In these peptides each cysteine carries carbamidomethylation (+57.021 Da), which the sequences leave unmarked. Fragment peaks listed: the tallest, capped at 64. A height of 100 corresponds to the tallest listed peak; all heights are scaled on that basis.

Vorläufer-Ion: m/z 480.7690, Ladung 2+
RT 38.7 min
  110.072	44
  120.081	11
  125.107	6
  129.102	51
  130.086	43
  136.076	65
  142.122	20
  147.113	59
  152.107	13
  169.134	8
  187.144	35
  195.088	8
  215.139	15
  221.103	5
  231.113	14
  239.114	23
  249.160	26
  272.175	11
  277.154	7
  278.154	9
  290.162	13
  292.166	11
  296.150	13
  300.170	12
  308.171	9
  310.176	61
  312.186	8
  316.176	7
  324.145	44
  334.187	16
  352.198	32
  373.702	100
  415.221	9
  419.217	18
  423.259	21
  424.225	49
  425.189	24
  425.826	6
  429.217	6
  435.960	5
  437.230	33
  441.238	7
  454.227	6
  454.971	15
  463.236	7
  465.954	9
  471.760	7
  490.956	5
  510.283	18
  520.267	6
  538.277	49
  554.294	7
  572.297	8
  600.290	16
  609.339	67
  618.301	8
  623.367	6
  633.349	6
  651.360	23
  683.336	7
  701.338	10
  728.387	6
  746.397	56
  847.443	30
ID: LTHWIYK
Assignment confidence: very high
Formula: C48H69N11O10; Precursor error: +0.6 ppm; Share of listed intensity explained: 80%; Backbone bonds with an ion: 6 of 6; Taxon: Homo sapiens; Residues whose order the peaks leave open: none
Peaks accounted for: 373.702 y5^2+ | 609.339 y4 | 136.076 imm(Y) | 310.176 y2 | 147.113 y1 | 746.397 y5 | 129.102 y1-18 | 538.277 b4 | 424.225 y6^2+ | 324.145 internal HW | 110.072 imm(H) | 130.086 y1-17 | 187.144 a2 | 437.230 internal HWI | 352.198 b3 | 847.443 y6 | 249.160 internal IY-28 | 239.114 internal TH | 651.360 b5 | 423.259 y3 | 510.283 a4 | 600.290 internal HWIY | 334.187 b3-18 | 215.139 b2 | 296.150 internal HW-28 | 300.170 internal WI | 272.175 internal WI-28 | 292.166 y2-18 | 415.221 y6-18^2+ | 277.154 internal IY | 471.760 p-18^2+ | 463.236 internal WIY | 633.349 b5-18 | 520.267 b4-18 | 623.367 a5 | 221.103 internal TH-18

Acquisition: The sample comes from Homo sapiens. Precursors were fragmented using HCD.